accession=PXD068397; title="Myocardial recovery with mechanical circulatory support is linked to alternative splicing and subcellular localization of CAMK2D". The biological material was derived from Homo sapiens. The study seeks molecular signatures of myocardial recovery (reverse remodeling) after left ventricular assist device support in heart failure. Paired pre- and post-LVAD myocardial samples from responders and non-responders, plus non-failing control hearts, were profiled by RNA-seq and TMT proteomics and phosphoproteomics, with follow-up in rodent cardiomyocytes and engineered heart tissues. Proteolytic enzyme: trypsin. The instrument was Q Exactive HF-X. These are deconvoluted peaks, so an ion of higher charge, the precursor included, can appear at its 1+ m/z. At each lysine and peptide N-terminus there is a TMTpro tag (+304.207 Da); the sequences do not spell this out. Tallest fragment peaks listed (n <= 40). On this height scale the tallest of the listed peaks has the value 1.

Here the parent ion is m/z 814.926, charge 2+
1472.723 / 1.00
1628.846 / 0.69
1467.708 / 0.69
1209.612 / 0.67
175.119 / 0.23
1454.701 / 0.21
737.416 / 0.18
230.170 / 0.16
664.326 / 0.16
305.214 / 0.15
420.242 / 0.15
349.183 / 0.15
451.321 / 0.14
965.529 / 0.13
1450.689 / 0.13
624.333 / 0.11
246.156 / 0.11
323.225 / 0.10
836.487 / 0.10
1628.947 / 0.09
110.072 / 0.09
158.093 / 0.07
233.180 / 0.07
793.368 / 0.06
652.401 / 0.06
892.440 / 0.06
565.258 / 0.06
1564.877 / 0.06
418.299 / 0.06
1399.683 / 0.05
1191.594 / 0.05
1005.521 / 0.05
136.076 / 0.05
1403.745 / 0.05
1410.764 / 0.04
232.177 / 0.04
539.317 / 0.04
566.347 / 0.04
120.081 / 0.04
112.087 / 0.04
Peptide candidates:
1. DGFLVEVSESSR (99%)
Mods: only the fixed ones
Cleavages seen: 8 of 11
Measured neutral mass: 1627.837 Da
Annotated peaks: Imm-R-NH3 at 112.087, Imm-F at 120.081, y1-NH3 at 158.093, y1 at 175.119, cleaved tag at 305.214, y3 at 349.183, b1 at 420.242, y5 at 565.258, b3 at 624.333, y6 at 664.326, b4 at 737.416, y7 at 793.368, b5 at 836.487, y8 at 892.440, b6 at 965.529, y9 at 1005.521, y11-H2O at 1191.594, y11 at 1209.612, precursor at 1628.846